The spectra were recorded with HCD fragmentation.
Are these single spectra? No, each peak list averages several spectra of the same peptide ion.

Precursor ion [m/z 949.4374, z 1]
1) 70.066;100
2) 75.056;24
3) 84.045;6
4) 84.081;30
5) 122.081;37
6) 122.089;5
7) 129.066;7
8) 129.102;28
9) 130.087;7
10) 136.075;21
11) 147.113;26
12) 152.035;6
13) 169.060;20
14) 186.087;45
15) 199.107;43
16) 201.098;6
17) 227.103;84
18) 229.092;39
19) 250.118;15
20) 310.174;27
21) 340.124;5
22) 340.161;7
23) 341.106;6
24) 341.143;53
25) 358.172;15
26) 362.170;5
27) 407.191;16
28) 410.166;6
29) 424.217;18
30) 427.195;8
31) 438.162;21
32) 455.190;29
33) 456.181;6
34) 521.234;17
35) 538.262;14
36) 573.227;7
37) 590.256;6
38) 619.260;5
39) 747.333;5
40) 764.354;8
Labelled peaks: 70.066 P immonium | 341.143 internal-PEN | 186.087 b2 | 84.081 K-NH3 immonium | 455.190 internal-PENN | 129.102 y1-H2O | 310.174 y2 | 147.113 y1 | 136.075 Y immonium | 424.217 y3 | 521.234 y4-NH3 | 538.262 y4 | 764.354 y6 | 84.045 E-H2O immonium | 747.333 y6-NH3
Sequence: GQPENNYK, probability 99%
Modified residues: none
Molecular formula: C40H60N12O15
Calculated monoisotopic mass: 948.4301 Da